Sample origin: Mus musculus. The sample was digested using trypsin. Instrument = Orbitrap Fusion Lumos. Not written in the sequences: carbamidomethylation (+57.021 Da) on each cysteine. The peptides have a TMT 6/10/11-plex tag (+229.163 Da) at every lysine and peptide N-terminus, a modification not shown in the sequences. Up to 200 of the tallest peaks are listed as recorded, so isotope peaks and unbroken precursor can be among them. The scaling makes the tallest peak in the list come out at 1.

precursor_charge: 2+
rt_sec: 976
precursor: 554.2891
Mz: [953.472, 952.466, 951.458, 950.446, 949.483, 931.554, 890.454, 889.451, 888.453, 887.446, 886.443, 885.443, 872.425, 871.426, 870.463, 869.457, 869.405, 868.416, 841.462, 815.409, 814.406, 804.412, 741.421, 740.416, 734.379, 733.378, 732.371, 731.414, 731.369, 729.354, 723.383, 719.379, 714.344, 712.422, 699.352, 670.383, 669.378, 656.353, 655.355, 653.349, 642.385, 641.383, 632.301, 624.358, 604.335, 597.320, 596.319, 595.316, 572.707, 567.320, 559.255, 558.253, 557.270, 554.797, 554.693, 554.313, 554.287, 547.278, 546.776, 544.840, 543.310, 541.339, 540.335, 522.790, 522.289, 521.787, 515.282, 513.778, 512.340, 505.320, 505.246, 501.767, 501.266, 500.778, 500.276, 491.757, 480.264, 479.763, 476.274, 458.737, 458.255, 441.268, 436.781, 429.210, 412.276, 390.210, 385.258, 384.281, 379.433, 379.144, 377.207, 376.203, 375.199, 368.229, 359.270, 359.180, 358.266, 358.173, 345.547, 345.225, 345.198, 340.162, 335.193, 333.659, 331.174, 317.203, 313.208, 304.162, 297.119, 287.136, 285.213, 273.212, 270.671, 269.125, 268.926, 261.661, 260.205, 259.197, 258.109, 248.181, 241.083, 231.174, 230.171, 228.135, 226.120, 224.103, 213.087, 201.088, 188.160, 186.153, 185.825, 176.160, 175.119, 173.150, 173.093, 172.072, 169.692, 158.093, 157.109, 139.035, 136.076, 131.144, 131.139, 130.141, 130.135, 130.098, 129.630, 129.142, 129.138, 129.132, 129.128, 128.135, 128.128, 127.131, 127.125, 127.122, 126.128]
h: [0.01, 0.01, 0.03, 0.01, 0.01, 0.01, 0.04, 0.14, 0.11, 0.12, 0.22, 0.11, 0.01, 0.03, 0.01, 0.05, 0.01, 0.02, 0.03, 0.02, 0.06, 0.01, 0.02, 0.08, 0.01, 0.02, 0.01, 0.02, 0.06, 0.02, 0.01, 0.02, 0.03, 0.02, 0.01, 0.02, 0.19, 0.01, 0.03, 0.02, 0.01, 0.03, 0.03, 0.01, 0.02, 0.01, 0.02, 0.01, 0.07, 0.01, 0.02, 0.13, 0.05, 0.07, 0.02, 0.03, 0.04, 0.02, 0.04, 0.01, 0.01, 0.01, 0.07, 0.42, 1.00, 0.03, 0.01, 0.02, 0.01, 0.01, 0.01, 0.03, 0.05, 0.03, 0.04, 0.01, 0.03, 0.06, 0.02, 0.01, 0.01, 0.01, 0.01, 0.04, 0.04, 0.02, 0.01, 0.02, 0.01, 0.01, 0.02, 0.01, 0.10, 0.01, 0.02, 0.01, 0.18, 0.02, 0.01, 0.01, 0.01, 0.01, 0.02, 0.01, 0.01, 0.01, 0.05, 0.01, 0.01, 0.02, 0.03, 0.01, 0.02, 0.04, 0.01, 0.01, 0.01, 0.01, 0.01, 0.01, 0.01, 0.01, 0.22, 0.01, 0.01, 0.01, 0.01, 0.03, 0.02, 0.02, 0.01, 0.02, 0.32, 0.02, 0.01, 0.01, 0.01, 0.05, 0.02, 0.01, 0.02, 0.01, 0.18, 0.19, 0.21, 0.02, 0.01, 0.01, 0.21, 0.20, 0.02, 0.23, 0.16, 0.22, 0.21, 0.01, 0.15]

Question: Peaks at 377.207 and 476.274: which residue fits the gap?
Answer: Gap of 99.067 observed, consistent with residue mass 99.068 for valine (V).

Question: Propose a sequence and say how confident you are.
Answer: M(ox)VQEAER
Match probability: 99%

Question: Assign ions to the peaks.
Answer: 175.119 = y1+, 304.162 = y2+, 375.199 = y3+, 632.301 = y5+, 731.369 = y6+, 377.207 = b1+, 476.274 = b2+, 604.335 = b3+, 733.378 = b4+, 804.412 = b5+, 157.109 = y1-H2O+, 158.093 = y1-NH3+, 287.136 = y2-NH3+, 358.173 = y3-NH3+, 714.344 = y6-NH3+, 412.276 = b2-CH4SO+, 540.335 = b3-CH4SO+, 669.378 = b4-CH4SO+, 740.416 = b5-CH4SO+, 869.457 = b6-CH4SO+, 522.289 = precursor-CH4SO++, 554.287 = precursor++, 230.171 = whole tag, 126.128 = reporter, 127.122 = reporter, 127.125 = reporter, 127.131 = reporter, 128.128 = reporter, 128.135 = reporter, 129.128 = reporter, 129.132 = reporter, 129.138 = reporter, 129.142 = reporter, 130.135 = reporter, 130.141 = reporter, 131.139 = reporter, 131.144 = reporter, 231.174 = whole tag iso1, 376.203 = y3+ iso1, 522.790 = precursor-CH4SO++ iso1, 541.339 = b3-CH4SO+ iso1, 670.383 = b4-CH4SO+ iso1, 732.371 = y6+ iso1, 734.379 = b4+ iso1, 741.421 = b5-CH4SO+ iso1, 870.463 = b6-CH4SO+ iso1

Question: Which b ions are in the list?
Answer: b1, b2, b3, b4 and b5.

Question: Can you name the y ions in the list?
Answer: y1, y2, y3, y5 and y6.

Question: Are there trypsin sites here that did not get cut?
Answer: It has none.

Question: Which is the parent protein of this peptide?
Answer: Heat shock 70 kDa protein 1-like (Hspa1l, P16627), residues 520 to 526 (shared; other genes: 11).